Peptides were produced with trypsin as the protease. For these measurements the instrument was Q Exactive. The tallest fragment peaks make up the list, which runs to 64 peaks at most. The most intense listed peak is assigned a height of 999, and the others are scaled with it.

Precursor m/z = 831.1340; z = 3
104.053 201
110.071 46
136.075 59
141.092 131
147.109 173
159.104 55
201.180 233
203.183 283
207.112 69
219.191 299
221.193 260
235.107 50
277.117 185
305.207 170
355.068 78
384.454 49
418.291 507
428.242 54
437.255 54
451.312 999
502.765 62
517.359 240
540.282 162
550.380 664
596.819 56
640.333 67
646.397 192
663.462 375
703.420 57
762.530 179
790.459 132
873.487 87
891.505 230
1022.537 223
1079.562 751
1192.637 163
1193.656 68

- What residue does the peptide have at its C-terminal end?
  K (lysine).

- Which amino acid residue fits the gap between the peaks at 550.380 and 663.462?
  Peak-to-peak difference 113.082; matches leucine or isoleucine (L/I), residue mass 113.084.

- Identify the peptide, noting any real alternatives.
  [+304.2054]-IVEGSTMGISSSFEVLVK[+304.2054] (near certain)

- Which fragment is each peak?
  451.312 y1, 550.380 y2, 663.462 y3, 762.530 y4, 418.291 b1, 517.359 b2, 646.397 b3, 703.420 b4, 790.459 b5, 891.505 b6, 1022.537 b7, 1079.562 b8, 1192.637 b9, 873.487 b6-H2O, 207.112 int. SF-CO, 235.107 int. SF, 277.117 int. FE, 104.053 immonium M, 305.207 tag ion

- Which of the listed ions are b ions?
  b1, b2, b3, b4, b5, b6, b7, b8 and b9.

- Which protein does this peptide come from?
  Uncharacterized protein (T4D_9123, A0A0V1G001), residues 457 to 474; it is shared, with other genes numbering 5.

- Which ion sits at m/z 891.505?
  The ion at m/z 891.505 is b6, corresponding to the first 6 residues (IVEGST), charge 1+.

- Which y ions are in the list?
  y1, y2, y3 and y4.